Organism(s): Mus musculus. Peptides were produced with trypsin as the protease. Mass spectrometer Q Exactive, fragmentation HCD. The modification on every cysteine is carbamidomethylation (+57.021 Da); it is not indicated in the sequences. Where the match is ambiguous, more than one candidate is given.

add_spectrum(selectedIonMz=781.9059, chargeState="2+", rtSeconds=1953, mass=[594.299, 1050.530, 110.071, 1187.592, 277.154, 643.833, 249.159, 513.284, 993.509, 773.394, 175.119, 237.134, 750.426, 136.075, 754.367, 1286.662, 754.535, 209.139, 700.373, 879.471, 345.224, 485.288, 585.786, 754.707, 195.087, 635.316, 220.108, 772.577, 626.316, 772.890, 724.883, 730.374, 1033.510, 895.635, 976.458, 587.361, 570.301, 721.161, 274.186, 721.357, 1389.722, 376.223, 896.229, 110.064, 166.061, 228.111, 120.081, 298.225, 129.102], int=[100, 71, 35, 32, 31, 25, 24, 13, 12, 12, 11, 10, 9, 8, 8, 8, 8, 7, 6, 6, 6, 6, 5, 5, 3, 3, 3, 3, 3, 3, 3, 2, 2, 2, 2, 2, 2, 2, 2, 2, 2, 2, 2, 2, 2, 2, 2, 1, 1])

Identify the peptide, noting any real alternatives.
YLVHGNEYK[GG]AVR
Assignment confidence: confident

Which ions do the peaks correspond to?
594.299 [y9 2+] | 1050.530 [y8] | 110.071 [immonium H] | 1187.592 [y9] | 277.154 [b2] | 643.833 [y10 2+] | 249.159 [a2] | 513.284 [b4] | 993.509 [y7] | 773.394 [precursor-NH3 2+] | 175.119 [y1] | 237.134 [int. VH] | 750.426 [y5] | 136.075 [immonium Y] | 1286.662 [y10] | 209.139 [int. VH-CO] | 700.373 [y11 2+] | 879.471 [y6] | 345.224 [y3] | 485.288 [a4] | 585.786 [y9-NH3 2+] | 195.087 [int. HG] | 635.316 [y10-NH3 2+] | 1033.510 [y8-NH3] | 976.458 [b8] | 587.361 [y4] | 570.301 [b5] | 274.186 [y2] | 376.223 [b3]

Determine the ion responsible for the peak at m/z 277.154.
The signal at m/z 277.154 is annotated b2: the first 2 residues (YL), charge 1+.

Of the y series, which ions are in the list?
y1, y2, y3, y4, y5, y6, y7, y8, y9, y10 and y11.

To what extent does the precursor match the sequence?
The mass error is -1.8 ppm, as the calculated m/z is 781.9073.

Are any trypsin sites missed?
Missed sites: 0.